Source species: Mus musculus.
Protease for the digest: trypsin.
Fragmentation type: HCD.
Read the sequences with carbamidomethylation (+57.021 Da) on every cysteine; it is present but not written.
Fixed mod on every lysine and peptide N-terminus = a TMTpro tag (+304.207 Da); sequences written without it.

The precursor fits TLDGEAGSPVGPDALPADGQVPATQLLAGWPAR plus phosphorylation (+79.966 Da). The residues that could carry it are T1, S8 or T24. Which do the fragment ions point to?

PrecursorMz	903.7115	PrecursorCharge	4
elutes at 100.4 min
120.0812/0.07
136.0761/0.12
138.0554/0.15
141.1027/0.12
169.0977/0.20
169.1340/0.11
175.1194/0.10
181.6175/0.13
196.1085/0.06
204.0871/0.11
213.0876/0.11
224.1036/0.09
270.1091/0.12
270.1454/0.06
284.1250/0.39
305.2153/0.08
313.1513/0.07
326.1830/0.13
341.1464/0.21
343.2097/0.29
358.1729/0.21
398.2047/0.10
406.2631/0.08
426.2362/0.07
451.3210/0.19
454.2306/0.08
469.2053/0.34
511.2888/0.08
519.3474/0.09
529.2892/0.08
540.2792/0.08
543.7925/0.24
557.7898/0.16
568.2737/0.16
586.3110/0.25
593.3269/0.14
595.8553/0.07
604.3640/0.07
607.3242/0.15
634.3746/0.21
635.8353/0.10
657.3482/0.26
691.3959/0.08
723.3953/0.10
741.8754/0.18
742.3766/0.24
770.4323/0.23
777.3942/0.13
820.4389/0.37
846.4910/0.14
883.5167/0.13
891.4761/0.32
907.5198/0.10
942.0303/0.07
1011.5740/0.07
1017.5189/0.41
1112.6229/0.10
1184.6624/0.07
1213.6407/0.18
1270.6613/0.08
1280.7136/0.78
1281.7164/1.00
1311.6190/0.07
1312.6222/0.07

It is S8, and not T1, that fits b3 at 634.3746, b5 at 820.4389 and b6 at 891.4761. The fragment evidence, y10 at 1112.6229, y12 at 1280.7136 and b10 at 1311.6190, agrees with S8 but not with T24. The site is S8, that is, TLDGEAGS[Phospho]PVGPDALPADGQVPATQLLAGWPAR.

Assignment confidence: 99%
Assignments:
- y1, 175.1194
- internal-GPD, 270.1091
- internal-PAT, 270.1454
- internal-PDA, 284.1250
- cleaved tag, 305.2153
- y3-NH3, 326.1830
- internal-GPDA, 341.1464
- y3, 343.2097
- internal-PATQ, 398.2047
- b1, 406.2631
- internal-PADGQ, 469.2053
- internal-PATQL, 511.2888
- b2, 519.3474
- y4, 529.2892
- internal-PADGQV, 568.2737
- y5, 586.3110
- b3, 634.3746
- y6, 657.3482
- b4, 691.3959
- y7, 770.4323
- b5, 820.4389
- y8, 883.5167
- b6, 891.4761
- y9, 1011.5740
- b8-H3PO4, 1017.5189
- y10, 1112.6229
- b10-H3PO4, 1213.6407
- b11-H3PO4, 1270.6613
- y12, 1280.7136
- y12 isotope, 1281.7164
- b10, 1311.6190
- b10 isotope, 1312.6222